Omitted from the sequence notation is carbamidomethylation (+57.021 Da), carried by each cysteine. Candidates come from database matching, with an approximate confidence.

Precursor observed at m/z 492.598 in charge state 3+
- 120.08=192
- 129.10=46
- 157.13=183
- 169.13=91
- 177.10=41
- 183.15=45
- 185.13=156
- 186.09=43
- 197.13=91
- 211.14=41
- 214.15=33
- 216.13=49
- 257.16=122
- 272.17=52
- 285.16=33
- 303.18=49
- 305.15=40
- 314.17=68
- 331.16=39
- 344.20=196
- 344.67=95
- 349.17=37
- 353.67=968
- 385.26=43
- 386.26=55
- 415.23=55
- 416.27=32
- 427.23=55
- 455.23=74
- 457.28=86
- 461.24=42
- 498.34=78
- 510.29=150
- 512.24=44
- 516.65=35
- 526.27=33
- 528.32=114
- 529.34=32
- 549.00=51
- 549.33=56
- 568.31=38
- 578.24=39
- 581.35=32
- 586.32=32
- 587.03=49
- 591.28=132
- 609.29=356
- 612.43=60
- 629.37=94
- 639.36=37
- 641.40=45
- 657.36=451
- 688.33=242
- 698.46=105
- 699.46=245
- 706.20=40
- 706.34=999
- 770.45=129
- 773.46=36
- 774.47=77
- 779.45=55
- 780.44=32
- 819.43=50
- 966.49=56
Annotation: y3+ +DSK at 349.17 | y4+ +Y at 512.24 | y5+ +P at 609.29 | y5++ at 305.15 | y6+ +P at 706.34 | y6++ at 353.67 | y7+ +L at 819.43 | y8+ +F at 966.49 | b2+ +AL at 185.13 | b3+ +E at 314.17 | b5+ +PV at 510.29 | b6+ +F at 657.36 | b7+ +L at 770.45 | y1-H2O+ at 129.10 | y2-H2O+ at 216.13 | y3-H2O+ at 331.16 | y5-H2O+ at 591.28 | y6-H2O+ at 688.33 | y6-H2O++ at 344.67 | b6-H2O+ at 639.36 | a2+ at 157.13 | a6+ at 629.37 | int PV-CO at 169.13 | int LP-CO at 183.15 | int PV at 197.13 | int LP at 211.14 | int PVF at 344.20 | int PVFL at 457.28 | imm(F) at 120.08
Possible peptides:
  ALEPVFLPPYDSK [99%]
Modifications: none; Explained intensity: 72%

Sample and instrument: The sample: run type: standard. Peptides were fragmented with HCD. Origin: chemical peptide synthesis.